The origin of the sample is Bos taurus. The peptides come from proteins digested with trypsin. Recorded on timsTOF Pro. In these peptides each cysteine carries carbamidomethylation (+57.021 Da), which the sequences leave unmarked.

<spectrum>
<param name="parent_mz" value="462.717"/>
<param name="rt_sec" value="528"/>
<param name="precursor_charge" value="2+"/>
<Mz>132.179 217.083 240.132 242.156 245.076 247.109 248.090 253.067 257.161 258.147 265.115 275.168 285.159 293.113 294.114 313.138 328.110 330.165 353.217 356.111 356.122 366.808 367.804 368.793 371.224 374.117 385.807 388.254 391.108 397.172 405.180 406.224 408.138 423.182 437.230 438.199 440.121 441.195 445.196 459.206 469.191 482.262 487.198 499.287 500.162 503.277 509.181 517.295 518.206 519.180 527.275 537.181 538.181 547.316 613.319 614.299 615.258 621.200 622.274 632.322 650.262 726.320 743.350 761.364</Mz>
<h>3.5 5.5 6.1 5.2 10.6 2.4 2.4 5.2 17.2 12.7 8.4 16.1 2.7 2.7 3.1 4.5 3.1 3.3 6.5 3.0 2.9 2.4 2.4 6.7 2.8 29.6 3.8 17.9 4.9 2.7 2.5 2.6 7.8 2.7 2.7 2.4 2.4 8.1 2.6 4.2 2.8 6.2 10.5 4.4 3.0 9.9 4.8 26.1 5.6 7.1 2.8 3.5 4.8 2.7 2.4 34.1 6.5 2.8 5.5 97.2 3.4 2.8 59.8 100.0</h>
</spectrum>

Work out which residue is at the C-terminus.
It is lysine (K).

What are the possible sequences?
{"YEDEIQK": "almost certain"}

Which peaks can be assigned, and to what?
internal ED 245.076
y2-H2O 257.161
y2-NH3 258.147
a2 265.115
y2 275.168
b2 293.113
y3-NH3 371.224
internal EDE 374.117
y3 388.254
b3 408.138
internal EDEI 487.198
y4-H2O 499.287
y4 517.295
b4 537.181
y5 632.322
b5 650.262
y6-H2O 743.350
y6 761.364